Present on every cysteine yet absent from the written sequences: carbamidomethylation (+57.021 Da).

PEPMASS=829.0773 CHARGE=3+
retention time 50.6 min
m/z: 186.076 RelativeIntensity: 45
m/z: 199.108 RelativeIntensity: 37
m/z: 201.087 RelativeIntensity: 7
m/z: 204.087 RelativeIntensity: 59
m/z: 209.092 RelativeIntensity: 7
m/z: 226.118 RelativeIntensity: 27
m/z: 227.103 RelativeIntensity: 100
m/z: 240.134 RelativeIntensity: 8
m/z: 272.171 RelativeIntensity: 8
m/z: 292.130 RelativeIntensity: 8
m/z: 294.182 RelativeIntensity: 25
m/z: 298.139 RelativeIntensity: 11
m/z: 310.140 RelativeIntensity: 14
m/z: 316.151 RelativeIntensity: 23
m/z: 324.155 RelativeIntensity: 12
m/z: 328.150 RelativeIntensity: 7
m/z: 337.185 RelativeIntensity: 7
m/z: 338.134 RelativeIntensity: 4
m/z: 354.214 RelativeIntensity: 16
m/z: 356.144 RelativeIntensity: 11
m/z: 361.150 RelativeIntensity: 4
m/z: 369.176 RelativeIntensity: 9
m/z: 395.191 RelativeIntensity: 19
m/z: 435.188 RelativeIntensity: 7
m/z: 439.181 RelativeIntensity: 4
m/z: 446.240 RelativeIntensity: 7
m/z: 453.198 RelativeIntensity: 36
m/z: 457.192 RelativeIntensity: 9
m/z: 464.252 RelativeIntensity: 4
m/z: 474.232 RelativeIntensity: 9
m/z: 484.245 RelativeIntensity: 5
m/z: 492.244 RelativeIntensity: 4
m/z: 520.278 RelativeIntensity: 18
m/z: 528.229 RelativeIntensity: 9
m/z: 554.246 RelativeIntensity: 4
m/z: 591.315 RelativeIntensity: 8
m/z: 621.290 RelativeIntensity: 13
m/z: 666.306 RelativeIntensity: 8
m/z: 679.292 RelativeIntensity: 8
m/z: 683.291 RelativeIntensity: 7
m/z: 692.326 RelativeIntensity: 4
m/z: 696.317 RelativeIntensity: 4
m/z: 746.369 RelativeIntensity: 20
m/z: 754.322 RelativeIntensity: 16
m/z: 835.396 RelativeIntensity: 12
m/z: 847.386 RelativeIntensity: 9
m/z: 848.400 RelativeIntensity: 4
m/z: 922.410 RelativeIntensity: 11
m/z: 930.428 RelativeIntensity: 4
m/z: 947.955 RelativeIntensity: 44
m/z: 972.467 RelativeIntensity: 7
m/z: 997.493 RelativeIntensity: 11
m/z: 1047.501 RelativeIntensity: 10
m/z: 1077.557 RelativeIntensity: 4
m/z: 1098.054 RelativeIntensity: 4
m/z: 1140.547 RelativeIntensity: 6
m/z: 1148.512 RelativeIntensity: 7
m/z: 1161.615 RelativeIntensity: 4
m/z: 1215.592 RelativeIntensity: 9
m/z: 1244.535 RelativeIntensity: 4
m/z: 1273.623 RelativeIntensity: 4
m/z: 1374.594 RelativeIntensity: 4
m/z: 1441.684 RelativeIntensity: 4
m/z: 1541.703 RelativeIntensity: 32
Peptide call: SGFSLVPQKPSLFEDDESDLFK
Estimated probability: 0.90
Mods: none | Molecular formula: C113H169N25O38 | Calculated mass: 2484.2060 Da | Matched intensity: 19% | Residues whose order the peaks leave open: S1-F3, S4-L5, P7-Q8, P10-L12, F13-L20, F21-K22
What each peak is:
ion	m/z
y16++	947.955
y13	1541.703
y2	294.182
y14++	835.396
y17++	997.493
b5-H2O	474.232
b3	292.130
b6	591.315
b5	492.244
b4-H2O	361.150
y10	1244.535
b9-NH3++	464.252

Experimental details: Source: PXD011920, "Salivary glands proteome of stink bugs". The sample: material: salivary glands (mature females); extract: soluble protein, trypsin digest. Protease used: trypsin. Measured on Q Exactive Plus.